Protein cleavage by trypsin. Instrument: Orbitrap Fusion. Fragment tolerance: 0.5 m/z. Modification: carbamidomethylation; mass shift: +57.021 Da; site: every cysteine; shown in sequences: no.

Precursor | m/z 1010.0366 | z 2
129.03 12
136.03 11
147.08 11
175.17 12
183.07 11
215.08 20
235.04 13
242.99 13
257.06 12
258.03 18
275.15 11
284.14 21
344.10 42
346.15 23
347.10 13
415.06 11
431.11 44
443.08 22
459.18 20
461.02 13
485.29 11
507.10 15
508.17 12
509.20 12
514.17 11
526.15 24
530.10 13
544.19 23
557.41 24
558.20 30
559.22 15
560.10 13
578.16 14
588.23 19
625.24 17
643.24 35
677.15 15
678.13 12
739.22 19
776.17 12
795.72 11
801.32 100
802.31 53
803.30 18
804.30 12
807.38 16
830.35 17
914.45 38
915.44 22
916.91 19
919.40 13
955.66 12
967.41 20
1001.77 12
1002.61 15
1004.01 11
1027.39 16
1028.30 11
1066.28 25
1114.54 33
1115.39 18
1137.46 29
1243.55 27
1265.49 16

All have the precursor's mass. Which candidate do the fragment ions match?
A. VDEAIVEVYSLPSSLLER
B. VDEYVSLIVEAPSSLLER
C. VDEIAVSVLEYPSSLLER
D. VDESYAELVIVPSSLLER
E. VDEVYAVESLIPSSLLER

It's E: VDEVYAVESLIPSSLLER.

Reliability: confident, 99%
Peak assignments: y7 (801.32) | y7 iso1 (802.31) | b3 (344.10) | y8 (914.45) | y10 (1114.54) | y10^2+ (558.20) | y11 (1243.55) | y8 iso1 (915.44) | b4 (443.08) | b2 (215.08) | b5-18 (588.23) | y10 iso1 (1115.39) | y9 (1027.39) | b6 (677.15) | a5 (578.16) | y4 (530.10) | b7 (776.17) | imm. Y (136.03) | y9^2+ (514.17) | y9 iso1 (1028.30) | a4 (415.06)